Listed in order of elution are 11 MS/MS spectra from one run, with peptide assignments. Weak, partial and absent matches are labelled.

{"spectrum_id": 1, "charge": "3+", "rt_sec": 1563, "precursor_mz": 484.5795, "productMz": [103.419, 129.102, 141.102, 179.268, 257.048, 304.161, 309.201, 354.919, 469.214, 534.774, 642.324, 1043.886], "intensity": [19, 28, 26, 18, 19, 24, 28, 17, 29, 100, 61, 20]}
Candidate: APSQPPSPTREER (0.90)
Molecular formula: C60H98N20O22
Monoisotopic mass: 1450.7165 Da
Precursor mass error: +0.1 ppm
Bond coverage: 3 of 12
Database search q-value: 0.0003
Annotation: y2+ (304.161), y9++ (534.774), y11++ (642.324), a2+ (141.102)

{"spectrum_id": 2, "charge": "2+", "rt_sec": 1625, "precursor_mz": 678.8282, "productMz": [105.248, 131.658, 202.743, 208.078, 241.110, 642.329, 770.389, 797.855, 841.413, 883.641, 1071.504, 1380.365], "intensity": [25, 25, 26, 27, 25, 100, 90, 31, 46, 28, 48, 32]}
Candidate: EGVTEAGAPQGGQR (0.90)
Molecular formula: C54H89N19O22
Monoisotopic mass: 1355.6430 Da
Precursor mass error: -0.8 ppm
Bond coverage: 4 of 13
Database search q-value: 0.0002
Annotation: y6+ (642.329), y8+ (770.389), y9+ (841.413), y11+ (1071.504)

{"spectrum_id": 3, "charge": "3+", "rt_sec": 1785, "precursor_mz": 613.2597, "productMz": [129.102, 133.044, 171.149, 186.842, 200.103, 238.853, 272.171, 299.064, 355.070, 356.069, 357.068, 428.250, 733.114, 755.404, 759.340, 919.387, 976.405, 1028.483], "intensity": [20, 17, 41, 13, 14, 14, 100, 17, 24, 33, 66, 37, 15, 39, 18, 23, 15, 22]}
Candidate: KEDGDTIC(+57.02)SGPGM(+15.99)SDPR (0.60)
Annotation: y2+ (272.171), b7+ (759.340), b8+ (919.387), imm. C(cam) (133.044)

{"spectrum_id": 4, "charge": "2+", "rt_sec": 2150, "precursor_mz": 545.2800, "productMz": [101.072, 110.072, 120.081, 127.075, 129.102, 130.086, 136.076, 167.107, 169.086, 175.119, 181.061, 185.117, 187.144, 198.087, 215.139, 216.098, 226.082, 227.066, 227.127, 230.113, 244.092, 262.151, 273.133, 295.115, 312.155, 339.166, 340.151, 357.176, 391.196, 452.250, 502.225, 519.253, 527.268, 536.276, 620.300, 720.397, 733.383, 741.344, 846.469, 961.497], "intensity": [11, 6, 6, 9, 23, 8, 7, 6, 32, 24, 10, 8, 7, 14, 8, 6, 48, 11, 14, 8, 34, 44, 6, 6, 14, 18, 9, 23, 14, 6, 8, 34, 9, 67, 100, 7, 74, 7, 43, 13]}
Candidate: QDILTQESR (0.99)
Molecular formula: C44H76N14O18
Monoisotopic mass: 1088.5462 Da
Precursor mass error: -0.7 ppm
Bond coverage: 8 of 8
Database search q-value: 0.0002
Annotation: y1+ (175.119), y2+ (262.151), y3+ (391.196), y4+ (519.253), y5+ (620.300), y6+ (733.383), y7+ (846.469), y8+ (961.497), b2+ (244.092), b3+ (357.176), y4-NH3+ (502.225), b2-H2O+ (226.082), b2-NH3+ (227.066), b3-H2O+ (339.166), b3-NH3+ (340.151), b4-H2O+ (452.250), a1+ (101.072), a2+ (216.098), precursor-H2O++ (536.276), int. LT-CO (187.144), int. LT (215.139), int. TQ (230.113)

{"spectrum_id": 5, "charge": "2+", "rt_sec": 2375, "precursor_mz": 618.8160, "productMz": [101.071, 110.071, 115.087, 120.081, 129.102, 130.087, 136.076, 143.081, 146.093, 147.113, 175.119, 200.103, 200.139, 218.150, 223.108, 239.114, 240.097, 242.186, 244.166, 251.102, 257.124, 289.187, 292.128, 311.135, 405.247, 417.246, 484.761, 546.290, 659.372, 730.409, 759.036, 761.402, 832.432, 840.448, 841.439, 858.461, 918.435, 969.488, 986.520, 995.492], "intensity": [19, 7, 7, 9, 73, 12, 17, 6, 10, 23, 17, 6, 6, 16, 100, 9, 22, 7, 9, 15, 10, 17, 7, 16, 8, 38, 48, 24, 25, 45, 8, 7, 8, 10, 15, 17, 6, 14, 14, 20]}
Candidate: SYQQALEGAAAK (0.99)
Molecular formula: C53H85N15O19
Monoisotopic mass: 1235.6146 Da
Precursor mass error: +2.3 ppm
Bond coverage: 9 of 11
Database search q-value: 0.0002
Annotation: y1+ (147.113), y2+ (218.150), y3+ (289.187), y5+ (417.246), y6+ (546.290), y7+ (659.372), y8+ (730.409), y9+ (858.461), y10+ (986.520), b2+ (251.102), y1-H2O+ (129.102), y1-NH3+ (130.087), y2-H2O+ (200.139), y9-NH3+ (841.439), y10-H2O++ (484.761), a2+ (223.108), int. AA-CO (115.087), int. AA (143.081), int. QA (200.103), int. QQ (257.124), int. YQ (292.128), imm. Q (101.071), imm. Y (136.076)

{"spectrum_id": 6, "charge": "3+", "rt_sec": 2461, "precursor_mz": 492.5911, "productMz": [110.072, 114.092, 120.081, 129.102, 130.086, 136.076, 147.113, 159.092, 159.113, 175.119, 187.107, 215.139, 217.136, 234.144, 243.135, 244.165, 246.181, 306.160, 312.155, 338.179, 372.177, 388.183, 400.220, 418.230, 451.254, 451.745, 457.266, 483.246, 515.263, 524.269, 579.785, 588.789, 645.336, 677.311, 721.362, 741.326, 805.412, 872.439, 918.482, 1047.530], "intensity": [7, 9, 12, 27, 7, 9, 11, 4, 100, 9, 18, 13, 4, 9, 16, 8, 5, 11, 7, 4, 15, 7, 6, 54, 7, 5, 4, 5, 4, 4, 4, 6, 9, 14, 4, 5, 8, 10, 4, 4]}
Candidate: SVLEEIKGSDPSSK (0.99)
Molecular formula: C62H106N16O25
Monoisotopic mass: 1474.7515 Da
Precursor mass error: -0.0 ppm
Bond coverage: 9 of 13
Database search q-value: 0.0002
Annotation: y1+ (147.113), y2+ (234.144), y4+ (418.230), y7+ (677.311), y8+ (805.412), y9+ (918.482), y10+ (1047.530), y10++ (524.269), y11++ (588.789), y12++ (645.336), b2+ (187.107), y1-H2O+ (129.102), y1-NH3+ (130.086), y4-H2O+ (400.220), y10-H2O++ (515.263), y11-H2O++ (579.785), a2+ (159.113), int. LE-CO (215.139), int. LE (243.135), int. LEE (372.177), int. KGSD (388.183)

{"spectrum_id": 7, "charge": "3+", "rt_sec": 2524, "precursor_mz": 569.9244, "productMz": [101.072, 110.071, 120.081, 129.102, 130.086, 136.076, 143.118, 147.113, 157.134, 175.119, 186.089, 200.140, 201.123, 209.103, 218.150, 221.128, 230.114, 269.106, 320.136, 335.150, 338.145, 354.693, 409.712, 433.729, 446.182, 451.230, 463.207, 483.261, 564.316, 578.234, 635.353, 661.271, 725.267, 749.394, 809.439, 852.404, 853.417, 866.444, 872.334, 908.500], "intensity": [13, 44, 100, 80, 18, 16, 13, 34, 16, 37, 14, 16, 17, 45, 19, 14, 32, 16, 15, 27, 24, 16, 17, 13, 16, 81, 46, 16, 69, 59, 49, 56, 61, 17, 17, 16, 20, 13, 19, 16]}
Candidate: HAELIANSFM(+15.99)DQC(+57.02)R (0.99)
Molecular formula: C70H110N22O24S2
Monoisotopic mass: 1706.7505 Da
Precursor mass error: +0.5 ppm
Bond coverage: 12 of 13
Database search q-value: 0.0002
Annotation: y1+ (175.119), y2+ (335.150), y3+ (463.207), y4+ (578.234), y5+ (725.267), y6+ (872.334), b2+ (209.103), b3+ (338.145), b4+ (451.230), b5+ (564.316), b6+ (635.353), b7+ (749.394), y3-NH3+ (446.182), y5-CH4SO+ (661.271), b3-H2O+ (320.136), b8-H2O++ (409.712), int. AN (186.089), imm. Q (101.072), imm. H (110.071), imm. F (120.081)

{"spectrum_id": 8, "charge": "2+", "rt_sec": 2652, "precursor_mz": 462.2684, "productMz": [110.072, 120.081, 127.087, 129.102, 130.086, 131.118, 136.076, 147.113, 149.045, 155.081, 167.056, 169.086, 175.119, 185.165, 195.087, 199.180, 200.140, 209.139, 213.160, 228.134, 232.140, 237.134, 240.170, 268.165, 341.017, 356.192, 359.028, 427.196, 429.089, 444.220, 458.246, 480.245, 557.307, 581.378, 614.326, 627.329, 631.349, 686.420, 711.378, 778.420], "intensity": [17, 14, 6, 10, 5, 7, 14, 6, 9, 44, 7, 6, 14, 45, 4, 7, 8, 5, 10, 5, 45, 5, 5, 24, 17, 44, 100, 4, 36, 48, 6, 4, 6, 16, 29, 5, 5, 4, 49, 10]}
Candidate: VIPGLPDGR (0.99)
Molecular formula: C41H70N12O12
Monoisotopic mass: 922.5236 Da
Precursor mass error: -1.5 ppm
Bond coverage: 6 of 8
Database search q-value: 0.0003
Annotation: y1+ (175.119), y2+ (232.140), y4+ (444.220), y5+ (557.307), y6+ (614.326), y7+ (711.378), y7++ (356.192), b2+ (213.160), y4-NH3+ (427.196), a2+ (185.165), int. PG-CO (127.087), int. PG (155.081), int. IPG (268.165), int. PGLPD (480.245)

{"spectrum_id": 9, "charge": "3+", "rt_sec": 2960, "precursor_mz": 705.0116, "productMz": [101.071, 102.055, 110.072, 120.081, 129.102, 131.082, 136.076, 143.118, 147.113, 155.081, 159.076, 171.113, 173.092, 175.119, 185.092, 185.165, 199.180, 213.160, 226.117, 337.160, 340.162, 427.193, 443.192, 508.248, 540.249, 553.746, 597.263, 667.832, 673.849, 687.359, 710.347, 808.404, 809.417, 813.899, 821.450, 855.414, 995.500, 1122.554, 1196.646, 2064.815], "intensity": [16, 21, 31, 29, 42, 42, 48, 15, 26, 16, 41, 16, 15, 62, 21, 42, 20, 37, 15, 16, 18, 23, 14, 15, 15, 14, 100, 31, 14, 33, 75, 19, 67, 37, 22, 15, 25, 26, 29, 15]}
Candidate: EFTTAAASPGGQSVVLGSYDR (0.90)
Molecular formula: C91H141N25O33
Monoisotopic mass: 2112.0124 Da
Precursor mass error: +0.3 ppm
Bond coverage: 7 of 20
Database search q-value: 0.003
Annotation: y1+ (175.119), y4+ (540.249), y5+ (597.263), y6+ (710.347), y7+ (809.417), y9+ (995.500), y13++ (667.832), a1+ (102.055), int. AS-CO (131.082), int. LG-CO (143.118), int. PG (155.081), int. AS (159.076), int. LG (171.113), int. TA (173.092), int. SP (185.092), int. VL-CO (185.165), int. VL (213.160), int. PGGQ (340.162), int. PGGQS (427.193), imm. Q (101.071), imm. F (120.081), imm. Y (136.076)

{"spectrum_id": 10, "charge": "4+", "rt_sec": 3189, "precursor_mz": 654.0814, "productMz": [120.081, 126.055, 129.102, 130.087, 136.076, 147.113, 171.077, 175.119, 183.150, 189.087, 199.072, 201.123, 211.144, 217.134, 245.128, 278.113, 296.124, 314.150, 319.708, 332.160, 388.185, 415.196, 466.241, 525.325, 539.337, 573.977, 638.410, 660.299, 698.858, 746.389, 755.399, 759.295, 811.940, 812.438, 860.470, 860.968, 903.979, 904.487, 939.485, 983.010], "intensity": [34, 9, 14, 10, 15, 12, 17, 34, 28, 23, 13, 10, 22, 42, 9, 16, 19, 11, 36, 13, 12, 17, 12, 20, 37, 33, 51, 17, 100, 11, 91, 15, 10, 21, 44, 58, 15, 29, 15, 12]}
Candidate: ESPFSTSASPLLSGSQHFDIPPRR (0.90)
Molecular formula: C115H177N33O37
Monoisotopic mass: 2612.2983 Da
Precursor mass error: -0.7 ppm
Bond coverage: 9 of 23
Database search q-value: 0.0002
Annotation: y1+ (175.119), y4+ (525.325), y5+ (638.410), y5++ (319.708), y12++ (698.858), y12+++ (466.241), y13++ (755.399), y14++ (811.940), y15++ (860.470), y15+++ (573.977), y16++ (903.979), y18++ (983.010), y13-H2O++ (746.389), b2-H2O+ (199.072), b3-H2O+ (296.124), a2+ (189.087), int. PL-CO (183.150), int. LS (201.123), int. PL (211.144), int. PF-CO (217.134), int. PF (245.128), int. SPF-H2O (314.150), int. SPF (332.160), imm. F (120.081), y15++ 13C (860.968), y16++ 13C (904.487)

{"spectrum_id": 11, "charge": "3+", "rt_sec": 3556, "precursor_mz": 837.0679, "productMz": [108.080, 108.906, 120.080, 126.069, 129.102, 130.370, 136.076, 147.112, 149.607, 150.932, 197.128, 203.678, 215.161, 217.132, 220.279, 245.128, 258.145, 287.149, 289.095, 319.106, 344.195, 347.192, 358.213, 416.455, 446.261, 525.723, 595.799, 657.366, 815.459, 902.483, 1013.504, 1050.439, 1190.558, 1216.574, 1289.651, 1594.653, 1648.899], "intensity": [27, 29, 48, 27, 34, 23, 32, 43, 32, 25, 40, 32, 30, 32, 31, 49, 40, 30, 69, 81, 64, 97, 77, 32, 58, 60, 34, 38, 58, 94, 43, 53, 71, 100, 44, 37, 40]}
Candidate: GNM(+15.99)VTESSEVVAVC(+57.02)QSLQQVAEK (0.90)
Molecular formula: C102H173N29O40S2
Monoisotopic mass: 2508.1836 Da
Precursor mass error: -0.7 ppm
Bond coverage: 9 of 22
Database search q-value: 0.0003
Annotation: y1+ (147.112), y3+ (347.192), y4+ (446.261), y7+ (815.459), y8+ (902.483), y10++ (595.799), y11+ (1289.651), b3+ (319.106), b10+ (1050.439), y1-H2O+ (129.102), y2-H2O+ (258.145)

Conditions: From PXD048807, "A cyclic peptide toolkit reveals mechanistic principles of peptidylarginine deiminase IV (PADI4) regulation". Sample from Mus musculus. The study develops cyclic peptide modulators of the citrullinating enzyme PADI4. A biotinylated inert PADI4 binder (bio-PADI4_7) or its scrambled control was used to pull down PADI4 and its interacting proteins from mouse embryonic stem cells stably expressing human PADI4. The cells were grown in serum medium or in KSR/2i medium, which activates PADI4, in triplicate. Experimental condition: strain: E14 mouse embryonic stem cells; material: cell lysate; genotype: stable expression of human PADI4; extract: cyclic peptide pull-down. The digest was prepared with trypsin. Spectra were recorded on Q Exactive using HCD fragmentation.